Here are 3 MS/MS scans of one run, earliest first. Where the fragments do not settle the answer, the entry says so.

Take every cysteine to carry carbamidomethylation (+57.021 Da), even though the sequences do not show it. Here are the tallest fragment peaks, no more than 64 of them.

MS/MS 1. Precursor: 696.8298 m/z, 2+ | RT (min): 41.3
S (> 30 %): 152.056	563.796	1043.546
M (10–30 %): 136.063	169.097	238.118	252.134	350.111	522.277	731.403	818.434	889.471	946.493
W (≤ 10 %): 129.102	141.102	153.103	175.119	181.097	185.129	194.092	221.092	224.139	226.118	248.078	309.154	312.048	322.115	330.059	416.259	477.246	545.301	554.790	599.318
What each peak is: none made
Peptide candidates: not identified

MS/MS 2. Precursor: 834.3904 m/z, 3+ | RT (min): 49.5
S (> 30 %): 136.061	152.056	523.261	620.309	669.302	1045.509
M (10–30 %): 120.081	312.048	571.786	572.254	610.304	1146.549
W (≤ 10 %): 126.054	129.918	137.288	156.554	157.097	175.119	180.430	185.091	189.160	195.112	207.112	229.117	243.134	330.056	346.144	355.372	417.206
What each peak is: none made
Peptide candidates: no reliable match

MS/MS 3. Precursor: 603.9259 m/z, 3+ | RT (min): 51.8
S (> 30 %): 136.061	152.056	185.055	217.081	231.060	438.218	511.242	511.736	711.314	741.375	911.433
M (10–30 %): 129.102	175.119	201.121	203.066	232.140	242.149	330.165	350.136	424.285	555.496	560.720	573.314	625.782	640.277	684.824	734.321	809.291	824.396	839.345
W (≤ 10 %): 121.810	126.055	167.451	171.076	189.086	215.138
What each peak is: y1 at 175.119; y2 at 232.140; y7 at 809.291; y11++ at 625.782; b2 at 231.060; y4-H3PO4 at 438.218; y6-H3PO4 at 640.277; y7-H3PO4 at 711.314; y8-H3PO4 at 824.396; y9-H3PO4 at 911.433; y10-NH3++ at 560.720; y13-H3PO4++ at 684.824; y14-H3PO4++ at 741.375; a2 at 203.066; int. SE-CO at 189.086; int. IS at 201.121; int. SE at 217.081; int. IQ at 242.149; int. ISE at 330.165
Peptide candidates:
  DDISEIQSLASDHS[Phospho]GR 0.95
  DDISEIQSLAS[Phospho]DHSGR 0.05

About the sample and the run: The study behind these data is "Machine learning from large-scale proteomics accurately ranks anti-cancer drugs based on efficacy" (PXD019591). The sample was taken from Homo sapiens. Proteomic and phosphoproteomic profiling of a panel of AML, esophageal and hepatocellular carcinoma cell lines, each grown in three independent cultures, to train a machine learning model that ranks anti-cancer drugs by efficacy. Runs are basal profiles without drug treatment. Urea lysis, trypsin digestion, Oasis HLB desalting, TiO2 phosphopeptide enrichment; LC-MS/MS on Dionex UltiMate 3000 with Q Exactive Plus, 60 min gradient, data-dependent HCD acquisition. Conditions of this sample: material: cancer cell line. Enzyme used for proteolysis: trypsin. Mass spectrometer: Q Exactive Plus.